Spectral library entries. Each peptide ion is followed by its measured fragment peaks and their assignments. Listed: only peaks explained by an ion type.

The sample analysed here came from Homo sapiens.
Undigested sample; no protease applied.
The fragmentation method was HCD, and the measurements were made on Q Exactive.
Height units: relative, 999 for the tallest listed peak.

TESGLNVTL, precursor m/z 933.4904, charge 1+
86.097 146 immonium L/I
186.124 137 internal-NV-CO
214.119 322 internal-NV
231.098 102 b2
233.149 188 y2
285.156 118 internal-GLN
315.166 144 internal-NVT
357.141 121 b4-H2O
372.188 297 internal-SGLN
375.152 128 b4
384.226 126 internal-GLNV
428.253 106 y4-H2O
446.258 120 y4
460.241 221 a5
470.225 307 b5-H2O
488.236 233 b5
584.267 415 b6-H2O
585.253 493 b6-NH3
602.279 420 b6
673.353 223 a7
683.336 572 b7-H2O
684.326 445 b7-NH3
701.345 999 b7
703.405 109 y7
784.382 170 b8-H2O
785.370 178 b8-NH3
802.392 189 b8
915.479 116 precursor-H2O
916.471 118 precursor-NH3
Assignment confidence: very strong

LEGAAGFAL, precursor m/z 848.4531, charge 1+
86.097 999 immonium L/I
120.081 398 immonium F
203.141 271 y2
243.134 335 b2
258.108 231 internal-EGA
276.134 661 internal-AGF
300.156 450 b3
329.145 444 internal-EGAA
347.171 592 internal-AAGF
371.193 375 b4
414.234 421 a5
442.230 329 b5
471.256 234 a6
478.267 320 y5
499.251 387 b6
618.325 604 a7
628.308 429 b7-H2O
646.320 639 b7
699.344 304 b8-H2O
717.356 340 b8
Assignment confidence: very strong

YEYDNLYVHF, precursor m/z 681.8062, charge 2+
102.055 63 immonium E
110.072 155 immonium H
120.081 188 immonium F
136.076 999 immonium Y
237.135 51 internal-VH
265.118 700 a2
293.113 454 b2
303.145 439 y2
400.197 47 internal-YVH
402.214 124 y3
506.225 46 internal-YDNL
565.277 167 y4
678.363 54 y5
792.405 107 y6
907.431 149 y7
1070.494 335 y8
Assignment confidence: very strong